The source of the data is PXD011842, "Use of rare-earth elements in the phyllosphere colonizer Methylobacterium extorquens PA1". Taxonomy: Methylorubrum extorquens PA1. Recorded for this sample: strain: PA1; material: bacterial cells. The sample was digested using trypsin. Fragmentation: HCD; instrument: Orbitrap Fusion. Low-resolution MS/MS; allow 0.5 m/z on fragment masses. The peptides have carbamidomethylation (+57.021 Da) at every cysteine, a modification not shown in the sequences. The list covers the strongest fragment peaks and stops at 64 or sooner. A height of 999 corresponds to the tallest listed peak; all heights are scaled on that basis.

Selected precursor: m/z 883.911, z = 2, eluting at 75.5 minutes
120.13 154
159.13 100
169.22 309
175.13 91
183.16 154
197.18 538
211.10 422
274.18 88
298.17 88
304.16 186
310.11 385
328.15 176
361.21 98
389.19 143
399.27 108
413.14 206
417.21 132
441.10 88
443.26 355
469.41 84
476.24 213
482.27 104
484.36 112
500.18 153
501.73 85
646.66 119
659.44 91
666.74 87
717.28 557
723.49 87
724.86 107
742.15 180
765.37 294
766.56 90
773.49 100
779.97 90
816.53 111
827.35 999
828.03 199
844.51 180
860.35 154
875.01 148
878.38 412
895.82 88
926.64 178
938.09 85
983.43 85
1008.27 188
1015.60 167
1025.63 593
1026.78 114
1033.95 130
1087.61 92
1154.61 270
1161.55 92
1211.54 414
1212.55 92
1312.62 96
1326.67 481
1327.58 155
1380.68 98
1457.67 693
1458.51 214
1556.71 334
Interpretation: IPVMDGEFLCEDSVR
Match probability: 99%
Mods: only the fixed ones; Chemical formula: C75H119N19O26S2; Calculated monoisotopic mass: 1765.8015 Da; Share of listed intensity explained: 56%; Backbone bonds with an ion: 13 of 14; Source protein: Formylmethanofuran--tetrahydromethanopterin formyltransferase (ffsA, A0ABF7PFI7); Residues: 149-163; Organism: Methylorubrum extorquens; Order taken from the database: C10-E11
Peak annotations: 827.35 [y14++]; 1457.67 [y12]; 1025.63 [y8]; 1326.67 [y11]; 211.10 [b2]; 1211.54 [y10]; 878.38 [y7]; 310.11 [b3]; 1556.71 [y13]; 765.37 [y6]; 1154.61 [y9]; 1458.51 [y12 M+1]; 476.24 [y4]; 413.14 [a4]; 1327.58 [y11 M+1]; 120.13 [imm(F)]; 183.16 [a2]; 860.35 [y7-H2O]; 875.01 [precursor-H2O++]; 1026.78 [y8 M+1]; 361.21 [y3]; 1212.55 [y10 M+1]; 175.13 [y1]; 766.56 [y6 M+1]; 274.18 [y2]; 441.10 [b4]